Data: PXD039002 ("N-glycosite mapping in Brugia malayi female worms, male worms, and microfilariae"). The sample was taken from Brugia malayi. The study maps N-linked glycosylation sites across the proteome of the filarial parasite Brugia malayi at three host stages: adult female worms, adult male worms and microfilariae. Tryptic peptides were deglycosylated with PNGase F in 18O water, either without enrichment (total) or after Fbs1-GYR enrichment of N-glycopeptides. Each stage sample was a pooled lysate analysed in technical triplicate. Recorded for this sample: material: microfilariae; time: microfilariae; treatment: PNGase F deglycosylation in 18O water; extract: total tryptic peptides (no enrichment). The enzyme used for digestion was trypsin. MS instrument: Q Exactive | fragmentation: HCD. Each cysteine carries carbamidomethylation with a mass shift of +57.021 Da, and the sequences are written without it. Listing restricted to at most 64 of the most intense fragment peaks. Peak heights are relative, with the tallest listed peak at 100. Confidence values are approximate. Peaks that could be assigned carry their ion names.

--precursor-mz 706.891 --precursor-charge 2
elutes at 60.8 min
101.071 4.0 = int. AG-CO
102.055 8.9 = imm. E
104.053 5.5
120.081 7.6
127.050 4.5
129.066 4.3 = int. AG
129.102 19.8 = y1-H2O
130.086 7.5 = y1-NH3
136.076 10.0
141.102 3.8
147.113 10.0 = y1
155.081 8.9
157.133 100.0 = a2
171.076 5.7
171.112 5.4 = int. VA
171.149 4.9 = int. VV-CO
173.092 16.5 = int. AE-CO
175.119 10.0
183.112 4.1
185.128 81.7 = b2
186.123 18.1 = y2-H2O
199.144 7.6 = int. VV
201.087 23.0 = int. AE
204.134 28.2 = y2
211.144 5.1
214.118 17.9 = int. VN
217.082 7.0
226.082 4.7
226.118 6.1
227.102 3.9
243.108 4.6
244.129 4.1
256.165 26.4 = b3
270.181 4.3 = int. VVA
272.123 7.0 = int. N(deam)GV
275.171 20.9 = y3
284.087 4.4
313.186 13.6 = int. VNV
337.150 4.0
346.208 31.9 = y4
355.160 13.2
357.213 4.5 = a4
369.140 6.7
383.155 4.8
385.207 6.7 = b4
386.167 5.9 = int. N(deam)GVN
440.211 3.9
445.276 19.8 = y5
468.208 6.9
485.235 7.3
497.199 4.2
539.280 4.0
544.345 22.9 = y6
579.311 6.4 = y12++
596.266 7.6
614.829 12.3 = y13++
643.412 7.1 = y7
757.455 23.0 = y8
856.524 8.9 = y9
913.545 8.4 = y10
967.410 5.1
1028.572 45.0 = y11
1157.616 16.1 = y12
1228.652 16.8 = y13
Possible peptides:
- ALAEN(deam)GVNVVVAAGK - confident
Mods: deamidation on N5; Monoisotopic mass: 1411.7671 Da; Bonds covered: 13 of 14; Organism: Brugia malayi